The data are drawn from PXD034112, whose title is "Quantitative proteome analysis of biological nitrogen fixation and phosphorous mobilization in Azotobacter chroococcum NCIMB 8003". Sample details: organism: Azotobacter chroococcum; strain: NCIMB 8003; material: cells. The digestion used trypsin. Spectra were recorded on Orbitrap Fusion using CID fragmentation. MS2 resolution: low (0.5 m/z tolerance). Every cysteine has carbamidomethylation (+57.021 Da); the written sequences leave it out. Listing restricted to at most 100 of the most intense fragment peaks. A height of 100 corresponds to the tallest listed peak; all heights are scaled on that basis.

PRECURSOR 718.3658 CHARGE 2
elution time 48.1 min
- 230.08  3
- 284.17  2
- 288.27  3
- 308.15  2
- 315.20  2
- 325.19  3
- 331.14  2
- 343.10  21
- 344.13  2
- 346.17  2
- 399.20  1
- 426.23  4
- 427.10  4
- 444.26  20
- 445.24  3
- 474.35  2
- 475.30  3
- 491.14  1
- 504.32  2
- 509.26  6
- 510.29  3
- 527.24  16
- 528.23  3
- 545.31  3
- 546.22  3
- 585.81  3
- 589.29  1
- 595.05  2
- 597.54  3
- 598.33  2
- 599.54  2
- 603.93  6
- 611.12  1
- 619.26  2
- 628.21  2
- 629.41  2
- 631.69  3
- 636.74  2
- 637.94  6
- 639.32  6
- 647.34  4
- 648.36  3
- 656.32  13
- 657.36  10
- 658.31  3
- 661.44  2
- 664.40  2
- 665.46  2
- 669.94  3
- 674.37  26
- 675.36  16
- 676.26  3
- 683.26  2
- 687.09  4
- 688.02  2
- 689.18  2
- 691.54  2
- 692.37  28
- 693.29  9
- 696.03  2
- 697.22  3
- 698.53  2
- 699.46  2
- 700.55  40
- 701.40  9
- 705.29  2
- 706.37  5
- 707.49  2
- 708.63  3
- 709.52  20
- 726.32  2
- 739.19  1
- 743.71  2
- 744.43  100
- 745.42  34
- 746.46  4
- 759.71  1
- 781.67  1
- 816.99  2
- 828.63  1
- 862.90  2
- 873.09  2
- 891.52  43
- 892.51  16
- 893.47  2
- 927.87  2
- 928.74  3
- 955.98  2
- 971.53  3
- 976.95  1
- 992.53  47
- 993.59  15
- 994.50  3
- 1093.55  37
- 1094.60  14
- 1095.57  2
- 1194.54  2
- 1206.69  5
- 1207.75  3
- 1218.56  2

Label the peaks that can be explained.
346.17 = y4 | 475.30 = y5 +E | 647.34 = y7 +TA | 744.43 = y8 +P | 891.52 = y9 +F | 992.53 = y10 +T | 1093.55 = y11 +T | 1206.69 = y12 +L | 603.93 = y12++ | 661.44 = y13++ +D | 230.08 = b2 +ND | 343.10 = b3 +L | 444.26 = b4 +T | 545.31 = b5 +T | 692.37 = b6 +F | 1218.56 = b12 | 629.41 = y7-H2O | 726.32 = y8-H2O | 325.19 = b3-H2O | 426.23 = b4-H2O | 527.24 = b5-H2O | 674.37 = b6-H2O | 664.40 = a6 | 709.52 = precursor-H2O++ | 445.24 = b4 M+1 | 693.29 = b6 M+1 | 745.42 = y8 M+1 | 892.51 = y9 M+1 | 993.59 = y10 M+1 | 1094.60 = y11 M+1 | 1207.75 = y12 M+1

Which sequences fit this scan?
NDLTTFPTAEGAAK - 99%

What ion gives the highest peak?
m/z 744.43, ion y8, the last 8 residues (PTAEGAAK), charge 1+.

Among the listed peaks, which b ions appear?
b2, b3, b4, b5, b6 and b12.

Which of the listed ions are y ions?
y4, y5, y7, y8, y9, y10, y11, y12 and y13.

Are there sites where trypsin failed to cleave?
Missed cleavages: none.